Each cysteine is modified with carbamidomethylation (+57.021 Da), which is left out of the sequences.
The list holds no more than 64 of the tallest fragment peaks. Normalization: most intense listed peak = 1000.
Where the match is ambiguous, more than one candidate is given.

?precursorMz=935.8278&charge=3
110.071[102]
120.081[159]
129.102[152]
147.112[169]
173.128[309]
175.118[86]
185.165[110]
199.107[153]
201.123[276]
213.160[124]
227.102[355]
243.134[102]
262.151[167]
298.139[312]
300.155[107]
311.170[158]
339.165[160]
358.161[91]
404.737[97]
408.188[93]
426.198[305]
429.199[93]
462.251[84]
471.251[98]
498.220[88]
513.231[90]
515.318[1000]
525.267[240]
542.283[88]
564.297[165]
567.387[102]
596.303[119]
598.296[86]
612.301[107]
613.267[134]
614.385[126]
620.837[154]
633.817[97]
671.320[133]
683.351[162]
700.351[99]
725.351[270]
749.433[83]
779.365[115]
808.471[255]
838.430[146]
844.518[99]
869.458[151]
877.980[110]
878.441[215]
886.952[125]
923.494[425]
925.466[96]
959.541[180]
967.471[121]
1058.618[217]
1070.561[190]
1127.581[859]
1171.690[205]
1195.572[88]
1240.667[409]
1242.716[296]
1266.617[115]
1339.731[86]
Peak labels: 110.071 imm(H), 120.081 imm(F), 129.102 y1-H2O+, 147.112 y1+, 173.128 a2+, 185.165 internal VI-CO, 199.107 internal PT, 201.123 b2+, 213.160 internal VI, 227.102 internal PE, 243.134 internal EL, 298.139 internal PEA, 300.155 internal VAE, 358.161 internal ELD, 404.737 y8++, 426.198 internal PEAQ, 429.199 internal ELDA, 462.251 y9++, 515.318 y5+, 525.267 internal PEAQV, 564.297 y11++, 596.303 internal PEAQVA, 614.385 y6+, 620.837 y12++, 808.471 y8+, 923.494 y9+, 925.466 b9+, 1070.561 y10+, 1127.581 y11+, 1240.667 y12+, 1339.731 y13+
Candidate: ISPEAQVAELELDAVIGFN[Deamidated]GHVPTGLK
Reliability: highly likely
PTMs: deamidation on N19 | Formula: C126H201N31O41 | Calculated mass: 2804.4596 Da | Precursor error: +0.7 ppm | Share of listed intensity explained: 62% | Bond coverage: 11 of 26 | From protein: Cilia- and flagella-associated protein 52 (CFAP52, Q8N1V2) | Taxon: Homo sapiens | Order not fixed by the main ion series: I1-S2, P3-E9, L10-A14, G20-H21, P23-L26

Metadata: Derived from Homo sapiens. The sample: material: ejaculated spermatozoa. The proteins had been digested by trypsin. MS/MS fragmentation: HCD.